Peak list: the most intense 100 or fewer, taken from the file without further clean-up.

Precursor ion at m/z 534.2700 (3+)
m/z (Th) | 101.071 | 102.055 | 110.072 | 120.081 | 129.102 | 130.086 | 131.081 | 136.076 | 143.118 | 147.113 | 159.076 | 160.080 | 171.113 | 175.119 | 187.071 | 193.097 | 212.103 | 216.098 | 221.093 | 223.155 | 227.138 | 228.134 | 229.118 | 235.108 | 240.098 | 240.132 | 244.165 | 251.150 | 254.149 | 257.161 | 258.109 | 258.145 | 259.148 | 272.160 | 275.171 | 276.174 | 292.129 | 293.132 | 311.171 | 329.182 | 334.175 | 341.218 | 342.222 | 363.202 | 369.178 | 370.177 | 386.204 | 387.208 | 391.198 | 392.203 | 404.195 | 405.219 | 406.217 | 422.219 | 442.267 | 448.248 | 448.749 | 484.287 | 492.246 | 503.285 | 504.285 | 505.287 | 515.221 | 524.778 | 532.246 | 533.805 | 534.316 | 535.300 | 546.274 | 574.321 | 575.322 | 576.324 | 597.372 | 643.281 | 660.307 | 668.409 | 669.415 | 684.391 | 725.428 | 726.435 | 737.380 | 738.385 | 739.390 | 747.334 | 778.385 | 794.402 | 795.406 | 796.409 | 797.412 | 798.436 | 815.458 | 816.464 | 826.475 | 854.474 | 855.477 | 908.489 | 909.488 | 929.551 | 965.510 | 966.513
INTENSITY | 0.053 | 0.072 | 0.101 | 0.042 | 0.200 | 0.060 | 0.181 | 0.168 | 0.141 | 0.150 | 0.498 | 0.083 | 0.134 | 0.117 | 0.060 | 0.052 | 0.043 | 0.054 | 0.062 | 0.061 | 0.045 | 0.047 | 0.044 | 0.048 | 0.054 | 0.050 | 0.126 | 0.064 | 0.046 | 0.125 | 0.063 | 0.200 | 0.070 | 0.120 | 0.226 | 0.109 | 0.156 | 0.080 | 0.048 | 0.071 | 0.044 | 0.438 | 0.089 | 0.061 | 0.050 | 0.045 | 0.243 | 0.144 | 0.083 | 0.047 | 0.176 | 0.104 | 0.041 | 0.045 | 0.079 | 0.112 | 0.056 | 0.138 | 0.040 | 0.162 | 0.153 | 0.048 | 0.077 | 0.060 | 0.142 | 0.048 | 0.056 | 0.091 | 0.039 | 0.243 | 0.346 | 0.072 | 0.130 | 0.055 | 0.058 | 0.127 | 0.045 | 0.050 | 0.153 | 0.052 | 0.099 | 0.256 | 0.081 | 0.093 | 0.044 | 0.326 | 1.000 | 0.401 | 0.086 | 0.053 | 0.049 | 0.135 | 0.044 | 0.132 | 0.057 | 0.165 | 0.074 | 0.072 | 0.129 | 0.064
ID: IRVDLAGESQQGGDR
Reliability: highly likely
Formula: C64H109N23O25
Bond coverage: 8 of 14
Source protein: Uncharacterized protein (DPMN_124129, A0A9D4JVY9)
Precursor neutral mass: 1599.788 Da
Order not fixed by the main ion series: I1-D4, Q11-D14
Explained peaks:
y_1 175.119
y_5 532.246
y_6 660.307
y_7 747.334
b_4 484.287
b_5 597.372
b_6 668.409
b_7 725.428
b_8 854.474
y_5-NH3 515.221
y_6-NH3 643.281
a_8 826.475
imm. Q 101.071
imm. E 102.055
b_6 iso1 669.415
b_7 iso1 726.435
b_8 iso1 855.477

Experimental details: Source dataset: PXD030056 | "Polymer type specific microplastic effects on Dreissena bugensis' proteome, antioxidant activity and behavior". Organism: Dreissena rostriformis bugensis. Sample details: material: digestive gland. Digestion was done with trypsin. The measurements were made on Q Exactive HF-X.